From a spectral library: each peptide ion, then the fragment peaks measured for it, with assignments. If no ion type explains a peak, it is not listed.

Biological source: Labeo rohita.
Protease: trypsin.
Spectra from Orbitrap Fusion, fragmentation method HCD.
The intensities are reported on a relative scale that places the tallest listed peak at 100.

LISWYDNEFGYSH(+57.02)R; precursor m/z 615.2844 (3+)
(120.080,39%) immonium F
(136.074,47%) immonium Y
(159.090,22%) immonium W
(173.127,8%) internal IS-CO
(175.117,21%) y1
(199.179,100%) a2
(201.122,15%) internal IS
(227.174,24%) b2
(246.122,42%) internal SW-CO
(274.117,44%) internal SW
(369.197,12%) y2
(456.230,22%) y3
(591.247,13%) y9²⁺
(619.289,14%) y4
(672.780,26%) y10²⁺
(676.316,38%) y5
(757.301,6%) y11-NH3²⁺
(800.824,8%) y12-NH3²⁺
(801.322,10%) y12-NH3²⁺ iso1
(809.334,28%) y12²⁺
(809.834,30%) y12²⁺ iso1
(823.382,34%) y6
(1066.460,16%) y8
(1067.468,16%) y8 iso1
(1181.484,26%) y9
(1344.549,29%) y10
Match confidence: probable, 90%

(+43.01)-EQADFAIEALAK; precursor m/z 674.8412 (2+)
(101.070,52%) immonium Q
(102.054,37%) immonium E
(120.079,36%) immonium F
(129.101,15%) y1-H2O
(130.085,13%) y1-NH3
(145.059,29%) a1
(147.111,23%) y1
(157.131,7%) internal AI-CO
(172.106,13%) internal QA-CO
(173.054,87%) b1
(185.126,11%) internal AI
(200.101,14%) internal QA
(200.136,8%) y2-H2O
(201.085,8%) internal EA
(201.122,13%) y2-NH3
(218.148,45%) y2
(273.118,9%) a2
(283.100,15%) b2-H2O
(284.086,17%) b2-NH3
(301.112,91%) b2
(314.168,20%) internal AIE
(315.128,28%) internal QAD
(331.231,35%) y3
(334.136,22%) internal ADF
(372.149,34%) b3
(385.205,30%) internal AIEA
(402.268,43%) y4
(487.174,34%) b4
(513.301,8%) y5-H2O
(531.310,56%) y5
(579.806,28%) y11-H2O²⁺
(634.243,11%) b5
(644.393,62%) y6
(715.429,87%) y7
(862.496,62%) y8
(977.520,100%) y9
(1048.554,98%) y10
Match confidence: probable, 90%